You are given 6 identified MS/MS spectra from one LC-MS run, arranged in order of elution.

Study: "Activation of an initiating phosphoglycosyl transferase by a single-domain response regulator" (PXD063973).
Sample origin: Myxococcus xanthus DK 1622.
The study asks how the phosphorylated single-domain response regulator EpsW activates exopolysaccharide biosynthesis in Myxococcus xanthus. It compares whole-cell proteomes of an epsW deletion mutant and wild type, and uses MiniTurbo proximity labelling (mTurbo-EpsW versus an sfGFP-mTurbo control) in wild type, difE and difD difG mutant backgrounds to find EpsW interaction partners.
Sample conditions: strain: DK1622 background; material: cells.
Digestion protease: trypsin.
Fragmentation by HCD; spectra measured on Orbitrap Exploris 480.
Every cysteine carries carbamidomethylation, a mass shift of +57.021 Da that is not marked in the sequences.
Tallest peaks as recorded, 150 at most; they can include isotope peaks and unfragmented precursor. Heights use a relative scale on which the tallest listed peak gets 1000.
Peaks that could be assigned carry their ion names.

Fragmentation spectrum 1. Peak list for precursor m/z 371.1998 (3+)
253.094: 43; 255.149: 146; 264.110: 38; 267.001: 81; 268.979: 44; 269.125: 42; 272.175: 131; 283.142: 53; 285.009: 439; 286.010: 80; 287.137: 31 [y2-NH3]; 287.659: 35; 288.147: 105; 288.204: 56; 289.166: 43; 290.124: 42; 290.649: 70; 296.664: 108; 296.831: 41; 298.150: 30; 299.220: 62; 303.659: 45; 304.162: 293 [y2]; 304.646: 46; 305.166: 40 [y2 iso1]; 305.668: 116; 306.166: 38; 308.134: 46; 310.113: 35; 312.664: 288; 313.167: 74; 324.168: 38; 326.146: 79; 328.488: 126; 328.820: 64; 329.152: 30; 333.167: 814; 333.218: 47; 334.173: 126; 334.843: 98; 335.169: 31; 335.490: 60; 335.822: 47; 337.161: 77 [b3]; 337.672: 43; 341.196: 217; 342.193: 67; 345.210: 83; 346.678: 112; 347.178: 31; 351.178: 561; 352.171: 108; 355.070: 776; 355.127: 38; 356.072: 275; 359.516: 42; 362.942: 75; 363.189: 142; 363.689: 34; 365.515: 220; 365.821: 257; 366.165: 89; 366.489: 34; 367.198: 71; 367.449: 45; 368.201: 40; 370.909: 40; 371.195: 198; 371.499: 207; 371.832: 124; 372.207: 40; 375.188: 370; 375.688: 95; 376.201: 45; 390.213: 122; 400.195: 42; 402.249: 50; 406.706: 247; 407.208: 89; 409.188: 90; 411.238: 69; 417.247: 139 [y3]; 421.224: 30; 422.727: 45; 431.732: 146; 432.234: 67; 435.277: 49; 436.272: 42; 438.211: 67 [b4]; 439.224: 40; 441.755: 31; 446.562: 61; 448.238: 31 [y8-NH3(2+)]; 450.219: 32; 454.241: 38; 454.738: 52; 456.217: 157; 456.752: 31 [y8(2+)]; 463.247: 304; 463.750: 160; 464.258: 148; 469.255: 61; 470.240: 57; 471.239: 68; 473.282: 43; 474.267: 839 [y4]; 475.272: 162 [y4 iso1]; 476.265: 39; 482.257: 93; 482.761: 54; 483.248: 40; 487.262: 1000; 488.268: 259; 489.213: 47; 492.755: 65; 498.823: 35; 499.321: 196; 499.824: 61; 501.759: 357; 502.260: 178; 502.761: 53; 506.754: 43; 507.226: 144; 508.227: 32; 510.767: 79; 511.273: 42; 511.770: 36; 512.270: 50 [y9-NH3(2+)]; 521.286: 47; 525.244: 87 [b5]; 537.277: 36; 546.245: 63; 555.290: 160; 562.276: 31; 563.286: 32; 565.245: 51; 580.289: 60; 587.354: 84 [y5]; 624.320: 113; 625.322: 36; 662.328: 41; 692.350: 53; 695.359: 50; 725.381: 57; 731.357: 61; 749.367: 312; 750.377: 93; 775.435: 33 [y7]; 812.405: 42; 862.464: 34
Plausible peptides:
1) AQHTSLGLER 0.90
Further peaks fit a co-eluting peptide: WLSTHPTNR, 3+, precursor 371.19. Ions: y3 390.213, y4 487.262, y5 624.320, y7 812.405

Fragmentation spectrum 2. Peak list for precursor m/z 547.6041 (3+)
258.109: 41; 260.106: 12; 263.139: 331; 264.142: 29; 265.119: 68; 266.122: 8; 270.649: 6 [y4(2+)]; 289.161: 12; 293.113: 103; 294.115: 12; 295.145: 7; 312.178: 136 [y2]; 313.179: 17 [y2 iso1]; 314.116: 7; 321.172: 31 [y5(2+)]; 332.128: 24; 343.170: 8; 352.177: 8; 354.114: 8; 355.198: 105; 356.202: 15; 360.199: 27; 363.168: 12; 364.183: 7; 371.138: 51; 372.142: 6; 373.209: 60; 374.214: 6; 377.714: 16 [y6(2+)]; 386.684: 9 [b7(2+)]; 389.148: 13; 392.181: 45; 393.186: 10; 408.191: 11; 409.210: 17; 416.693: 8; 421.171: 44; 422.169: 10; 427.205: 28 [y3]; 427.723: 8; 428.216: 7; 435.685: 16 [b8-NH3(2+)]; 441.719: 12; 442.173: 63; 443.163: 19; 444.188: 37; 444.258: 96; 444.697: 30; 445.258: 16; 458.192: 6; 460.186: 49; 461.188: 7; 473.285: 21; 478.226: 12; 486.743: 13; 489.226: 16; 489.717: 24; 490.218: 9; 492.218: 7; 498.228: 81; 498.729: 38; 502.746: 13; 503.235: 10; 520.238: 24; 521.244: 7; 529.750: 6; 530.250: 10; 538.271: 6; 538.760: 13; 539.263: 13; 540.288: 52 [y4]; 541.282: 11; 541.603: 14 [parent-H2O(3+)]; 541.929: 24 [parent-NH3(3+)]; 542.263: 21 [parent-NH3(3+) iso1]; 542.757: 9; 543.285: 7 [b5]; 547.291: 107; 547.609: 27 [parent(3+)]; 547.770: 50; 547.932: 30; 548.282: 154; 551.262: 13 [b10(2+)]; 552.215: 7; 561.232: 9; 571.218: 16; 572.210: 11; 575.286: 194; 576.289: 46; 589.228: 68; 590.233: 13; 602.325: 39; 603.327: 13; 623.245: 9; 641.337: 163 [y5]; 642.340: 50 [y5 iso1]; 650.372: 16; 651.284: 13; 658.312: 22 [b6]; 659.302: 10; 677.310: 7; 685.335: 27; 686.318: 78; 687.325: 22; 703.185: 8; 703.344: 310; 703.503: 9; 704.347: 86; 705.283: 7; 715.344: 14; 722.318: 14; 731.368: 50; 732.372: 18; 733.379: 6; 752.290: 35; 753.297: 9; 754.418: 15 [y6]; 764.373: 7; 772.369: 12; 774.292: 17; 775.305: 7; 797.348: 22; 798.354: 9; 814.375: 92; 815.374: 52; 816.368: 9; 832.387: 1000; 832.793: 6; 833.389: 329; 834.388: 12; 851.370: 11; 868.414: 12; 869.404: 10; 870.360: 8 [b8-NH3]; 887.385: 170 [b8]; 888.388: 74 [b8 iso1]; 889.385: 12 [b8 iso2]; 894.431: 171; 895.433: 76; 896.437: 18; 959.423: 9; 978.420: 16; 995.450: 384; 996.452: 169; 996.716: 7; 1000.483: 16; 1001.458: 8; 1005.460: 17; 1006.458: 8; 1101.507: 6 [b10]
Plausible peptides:
1) IGRTDDNDITLDHR 0.99
Further peaks fit a co-eluting peptide: VYEQMAEPK, 2+, precursor 547.76. Ions: b2 263.139, y3 373.209, b3 392.181, b4 520.238, y5 575.286, b5 651.284, y6 703.344, b6 722.318, y7 832.387, y8 995.450

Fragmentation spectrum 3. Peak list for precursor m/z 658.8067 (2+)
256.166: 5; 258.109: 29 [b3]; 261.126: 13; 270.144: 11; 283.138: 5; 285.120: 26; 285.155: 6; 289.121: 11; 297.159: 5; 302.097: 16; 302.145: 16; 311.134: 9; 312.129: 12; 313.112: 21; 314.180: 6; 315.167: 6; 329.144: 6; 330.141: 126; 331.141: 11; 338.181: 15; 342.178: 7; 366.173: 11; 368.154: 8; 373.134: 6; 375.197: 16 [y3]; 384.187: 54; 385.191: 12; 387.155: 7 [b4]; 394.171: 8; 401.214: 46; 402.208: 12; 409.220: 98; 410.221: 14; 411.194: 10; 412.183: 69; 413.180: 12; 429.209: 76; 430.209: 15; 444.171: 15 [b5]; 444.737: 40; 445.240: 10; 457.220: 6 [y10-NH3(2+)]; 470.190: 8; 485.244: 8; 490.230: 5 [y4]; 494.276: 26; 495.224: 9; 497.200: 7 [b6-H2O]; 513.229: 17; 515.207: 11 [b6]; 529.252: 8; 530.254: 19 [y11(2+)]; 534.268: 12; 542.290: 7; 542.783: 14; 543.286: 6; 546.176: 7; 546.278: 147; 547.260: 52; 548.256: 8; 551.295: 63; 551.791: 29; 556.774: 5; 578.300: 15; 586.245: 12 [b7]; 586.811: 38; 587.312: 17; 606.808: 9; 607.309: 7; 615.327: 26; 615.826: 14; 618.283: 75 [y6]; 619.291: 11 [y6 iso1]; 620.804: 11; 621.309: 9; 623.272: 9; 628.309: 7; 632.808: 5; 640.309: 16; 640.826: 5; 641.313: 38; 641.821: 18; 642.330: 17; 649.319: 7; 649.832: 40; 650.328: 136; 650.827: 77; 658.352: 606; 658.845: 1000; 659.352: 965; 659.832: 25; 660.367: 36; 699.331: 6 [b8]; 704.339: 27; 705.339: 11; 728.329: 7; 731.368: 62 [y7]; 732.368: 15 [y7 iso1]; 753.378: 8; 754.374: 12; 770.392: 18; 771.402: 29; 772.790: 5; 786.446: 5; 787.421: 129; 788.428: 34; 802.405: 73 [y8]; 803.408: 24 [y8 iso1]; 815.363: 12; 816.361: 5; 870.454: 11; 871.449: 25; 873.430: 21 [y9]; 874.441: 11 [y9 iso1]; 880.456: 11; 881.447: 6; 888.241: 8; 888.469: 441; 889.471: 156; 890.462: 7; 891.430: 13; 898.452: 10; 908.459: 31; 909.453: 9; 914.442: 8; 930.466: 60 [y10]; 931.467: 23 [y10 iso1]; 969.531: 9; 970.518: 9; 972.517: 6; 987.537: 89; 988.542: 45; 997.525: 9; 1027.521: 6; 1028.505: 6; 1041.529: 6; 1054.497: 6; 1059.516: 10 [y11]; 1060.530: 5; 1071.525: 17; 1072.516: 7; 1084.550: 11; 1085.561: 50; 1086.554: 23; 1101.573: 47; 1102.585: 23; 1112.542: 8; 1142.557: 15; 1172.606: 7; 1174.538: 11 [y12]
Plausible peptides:
1) AADEGAALAGDAER 0.90
Further peaks fit a co-eluting peptide: SGANVTQLHYAR, 2+, precursor 658.84. Ions: b4 330.141, y3 409.220, b5 429.209, y4 546.278, b8 771.402, y6 787.421, y7 888.469, b9 908.459, y8 987.537, b10 1071.525, y9 1101.573, b11 1142.557

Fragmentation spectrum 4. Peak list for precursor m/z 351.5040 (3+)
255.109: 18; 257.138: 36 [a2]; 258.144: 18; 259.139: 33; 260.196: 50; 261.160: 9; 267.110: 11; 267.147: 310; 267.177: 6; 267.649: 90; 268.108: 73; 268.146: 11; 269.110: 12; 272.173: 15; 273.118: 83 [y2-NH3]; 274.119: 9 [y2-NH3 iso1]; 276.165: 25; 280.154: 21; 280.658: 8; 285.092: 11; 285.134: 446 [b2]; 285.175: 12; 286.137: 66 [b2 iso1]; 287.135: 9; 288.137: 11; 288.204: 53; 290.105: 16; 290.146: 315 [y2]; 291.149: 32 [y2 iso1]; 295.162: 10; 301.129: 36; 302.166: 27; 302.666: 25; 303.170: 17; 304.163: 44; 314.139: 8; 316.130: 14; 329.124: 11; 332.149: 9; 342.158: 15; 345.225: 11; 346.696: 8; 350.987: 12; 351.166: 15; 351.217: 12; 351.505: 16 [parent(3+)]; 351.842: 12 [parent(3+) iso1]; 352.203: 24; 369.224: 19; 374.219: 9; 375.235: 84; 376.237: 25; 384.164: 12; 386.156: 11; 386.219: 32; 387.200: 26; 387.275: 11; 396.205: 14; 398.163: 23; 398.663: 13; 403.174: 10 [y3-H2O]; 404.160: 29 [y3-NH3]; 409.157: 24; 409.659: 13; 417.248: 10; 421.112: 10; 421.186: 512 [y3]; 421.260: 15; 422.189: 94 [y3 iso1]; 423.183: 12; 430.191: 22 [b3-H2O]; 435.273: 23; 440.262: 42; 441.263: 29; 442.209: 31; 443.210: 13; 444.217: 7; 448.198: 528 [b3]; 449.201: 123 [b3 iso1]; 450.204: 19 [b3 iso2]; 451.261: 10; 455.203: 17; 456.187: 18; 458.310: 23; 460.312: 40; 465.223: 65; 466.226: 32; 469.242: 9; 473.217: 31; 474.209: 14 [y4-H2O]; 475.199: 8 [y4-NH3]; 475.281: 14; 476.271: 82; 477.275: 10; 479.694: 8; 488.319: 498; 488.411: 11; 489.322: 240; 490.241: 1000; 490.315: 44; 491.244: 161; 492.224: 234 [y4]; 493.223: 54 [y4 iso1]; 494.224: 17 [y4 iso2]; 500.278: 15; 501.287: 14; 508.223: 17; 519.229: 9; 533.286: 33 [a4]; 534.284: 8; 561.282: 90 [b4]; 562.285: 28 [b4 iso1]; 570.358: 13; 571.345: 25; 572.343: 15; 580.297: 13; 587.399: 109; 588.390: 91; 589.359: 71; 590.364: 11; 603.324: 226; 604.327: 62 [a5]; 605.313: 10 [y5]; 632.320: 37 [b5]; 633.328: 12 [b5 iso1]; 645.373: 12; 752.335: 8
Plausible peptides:
1) FHYIAMDR 0.99

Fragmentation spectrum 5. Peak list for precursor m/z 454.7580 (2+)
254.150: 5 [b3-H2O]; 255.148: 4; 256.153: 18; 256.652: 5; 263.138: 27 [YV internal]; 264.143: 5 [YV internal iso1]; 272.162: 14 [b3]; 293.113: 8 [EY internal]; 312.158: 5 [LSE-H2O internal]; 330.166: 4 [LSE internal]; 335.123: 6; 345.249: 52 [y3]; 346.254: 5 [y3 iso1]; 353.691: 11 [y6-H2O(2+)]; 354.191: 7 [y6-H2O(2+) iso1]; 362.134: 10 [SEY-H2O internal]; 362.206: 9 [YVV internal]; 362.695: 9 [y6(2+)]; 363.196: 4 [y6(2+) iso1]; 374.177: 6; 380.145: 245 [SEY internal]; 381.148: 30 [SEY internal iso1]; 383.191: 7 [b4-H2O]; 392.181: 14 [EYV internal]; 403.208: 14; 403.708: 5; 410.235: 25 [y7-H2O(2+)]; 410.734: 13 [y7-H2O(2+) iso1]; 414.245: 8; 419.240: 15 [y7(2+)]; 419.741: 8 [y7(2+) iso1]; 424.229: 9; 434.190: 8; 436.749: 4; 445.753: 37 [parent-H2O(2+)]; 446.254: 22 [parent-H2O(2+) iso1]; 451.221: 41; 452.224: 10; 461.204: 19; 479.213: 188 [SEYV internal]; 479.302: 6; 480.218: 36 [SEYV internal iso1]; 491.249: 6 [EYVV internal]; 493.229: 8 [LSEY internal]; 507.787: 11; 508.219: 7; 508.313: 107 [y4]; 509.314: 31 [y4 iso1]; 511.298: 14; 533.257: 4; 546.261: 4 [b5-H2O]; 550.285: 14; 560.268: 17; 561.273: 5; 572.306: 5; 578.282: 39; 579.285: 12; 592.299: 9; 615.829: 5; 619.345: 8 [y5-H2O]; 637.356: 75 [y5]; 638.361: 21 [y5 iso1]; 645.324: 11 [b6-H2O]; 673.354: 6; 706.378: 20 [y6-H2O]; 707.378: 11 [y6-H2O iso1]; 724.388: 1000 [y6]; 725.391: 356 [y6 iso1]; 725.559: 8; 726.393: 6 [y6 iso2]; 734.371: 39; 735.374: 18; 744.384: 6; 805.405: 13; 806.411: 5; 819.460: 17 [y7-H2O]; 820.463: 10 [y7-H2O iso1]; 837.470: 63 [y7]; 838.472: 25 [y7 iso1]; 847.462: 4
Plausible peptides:
1) ALSEYVVK 0.99

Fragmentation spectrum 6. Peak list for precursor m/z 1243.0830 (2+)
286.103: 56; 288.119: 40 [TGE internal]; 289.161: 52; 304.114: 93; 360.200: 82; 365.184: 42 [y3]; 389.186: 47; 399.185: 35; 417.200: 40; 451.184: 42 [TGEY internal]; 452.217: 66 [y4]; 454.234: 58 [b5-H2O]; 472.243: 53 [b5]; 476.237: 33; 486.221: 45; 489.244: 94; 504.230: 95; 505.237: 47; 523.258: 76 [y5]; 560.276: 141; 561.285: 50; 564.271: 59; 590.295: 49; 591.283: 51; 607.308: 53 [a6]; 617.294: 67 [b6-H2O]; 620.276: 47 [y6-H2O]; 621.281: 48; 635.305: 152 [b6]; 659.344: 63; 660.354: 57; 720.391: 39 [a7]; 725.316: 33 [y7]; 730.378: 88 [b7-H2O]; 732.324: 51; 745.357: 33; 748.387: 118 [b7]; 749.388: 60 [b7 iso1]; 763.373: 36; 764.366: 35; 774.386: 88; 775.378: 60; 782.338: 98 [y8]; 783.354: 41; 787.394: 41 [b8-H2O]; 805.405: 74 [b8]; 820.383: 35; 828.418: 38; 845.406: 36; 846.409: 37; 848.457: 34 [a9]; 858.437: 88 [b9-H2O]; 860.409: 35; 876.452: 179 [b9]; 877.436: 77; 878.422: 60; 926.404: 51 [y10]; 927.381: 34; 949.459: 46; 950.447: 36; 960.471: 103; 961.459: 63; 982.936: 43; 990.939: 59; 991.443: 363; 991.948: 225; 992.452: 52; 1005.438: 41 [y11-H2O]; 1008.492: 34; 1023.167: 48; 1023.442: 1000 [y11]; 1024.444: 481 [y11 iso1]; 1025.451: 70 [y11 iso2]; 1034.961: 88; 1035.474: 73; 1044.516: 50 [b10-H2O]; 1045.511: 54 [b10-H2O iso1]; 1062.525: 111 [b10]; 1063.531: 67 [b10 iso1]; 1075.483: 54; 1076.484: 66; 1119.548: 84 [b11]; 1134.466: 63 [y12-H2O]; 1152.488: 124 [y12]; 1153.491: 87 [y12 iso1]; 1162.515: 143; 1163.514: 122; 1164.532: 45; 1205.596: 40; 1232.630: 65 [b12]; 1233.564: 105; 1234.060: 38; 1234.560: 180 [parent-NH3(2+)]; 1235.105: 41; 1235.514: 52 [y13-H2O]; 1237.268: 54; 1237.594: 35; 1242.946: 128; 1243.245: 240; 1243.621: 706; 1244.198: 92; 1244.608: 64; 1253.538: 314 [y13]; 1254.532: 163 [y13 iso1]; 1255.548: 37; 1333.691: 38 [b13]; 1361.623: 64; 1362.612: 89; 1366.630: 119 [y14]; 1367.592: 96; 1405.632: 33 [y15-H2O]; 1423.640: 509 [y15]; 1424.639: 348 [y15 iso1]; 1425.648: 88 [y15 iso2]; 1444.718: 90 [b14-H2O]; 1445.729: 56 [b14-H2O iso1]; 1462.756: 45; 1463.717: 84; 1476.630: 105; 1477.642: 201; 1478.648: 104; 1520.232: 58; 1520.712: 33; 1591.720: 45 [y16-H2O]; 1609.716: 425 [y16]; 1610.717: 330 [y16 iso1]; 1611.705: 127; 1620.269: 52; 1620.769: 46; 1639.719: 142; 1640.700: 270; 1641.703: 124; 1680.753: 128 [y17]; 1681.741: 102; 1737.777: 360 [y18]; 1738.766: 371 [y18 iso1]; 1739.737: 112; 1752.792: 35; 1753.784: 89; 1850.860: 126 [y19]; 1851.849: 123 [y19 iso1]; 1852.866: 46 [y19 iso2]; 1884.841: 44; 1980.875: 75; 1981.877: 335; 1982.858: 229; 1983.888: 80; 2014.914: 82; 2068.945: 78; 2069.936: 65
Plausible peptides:
1) LATGEYLGAWGLTEPGSGSDASSMK 0.99
Further peaks fit a co-eluting peptide: SDTLSPMLYDQASDWDVAEANR, 2+, precursor 1242.55. Ions: y2 289.161, b3 304.114, y3 360.200, b4 417.200, y4 489.244, b5 504.230, y5 560.276, y6 659.344, b7 732.324, b8 845.406, y9 1075.483, y10 1162.515, y13 1476.630, y15 1752.792, y17 1980.875